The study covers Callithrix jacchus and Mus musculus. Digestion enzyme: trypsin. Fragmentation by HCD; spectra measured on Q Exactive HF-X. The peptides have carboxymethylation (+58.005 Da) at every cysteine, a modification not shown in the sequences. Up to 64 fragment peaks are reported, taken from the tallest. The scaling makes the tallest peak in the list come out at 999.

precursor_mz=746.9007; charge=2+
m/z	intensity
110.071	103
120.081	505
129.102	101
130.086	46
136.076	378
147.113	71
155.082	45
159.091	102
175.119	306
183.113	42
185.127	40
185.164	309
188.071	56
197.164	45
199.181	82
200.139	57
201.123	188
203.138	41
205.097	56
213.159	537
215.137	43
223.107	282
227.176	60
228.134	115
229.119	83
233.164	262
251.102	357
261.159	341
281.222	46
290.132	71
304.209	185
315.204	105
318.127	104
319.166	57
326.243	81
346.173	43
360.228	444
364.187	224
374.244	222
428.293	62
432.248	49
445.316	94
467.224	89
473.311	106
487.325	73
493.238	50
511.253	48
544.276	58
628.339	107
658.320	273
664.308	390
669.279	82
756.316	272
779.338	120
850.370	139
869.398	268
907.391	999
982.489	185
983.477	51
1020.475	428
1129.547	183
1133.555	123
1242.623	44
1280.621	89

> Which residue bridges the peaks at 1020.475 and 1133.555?
The distance between the peaks is 113.080, which fits the residue mass of leucine or isoleucine (L/I), 113.084.

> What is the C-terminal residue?
Arginine (R).

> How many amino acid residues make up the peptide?
Residue count: 14.

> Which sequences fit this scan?
VLFLLGADGGCITR, probability 90%

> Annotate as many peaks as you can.
175.119 y1 | 664.308 y6 | 779.338 y7 | 850.370 y8 | 907.391 y9 | 1020.475 y10 | 1133.555 y11 | 1280.621 y12 | 213.159 b2 | 360.228 b3 | 473.311 b4 | 185.164 a2 | 445.316 a4 | 199.181 int LL-CO | 215.137 int IT | 227.176 int LL | 233.164 int LF-CO | 261.159 int LF | 374.244 int LFL | 487.325 int LFLL | 120.081 imm. F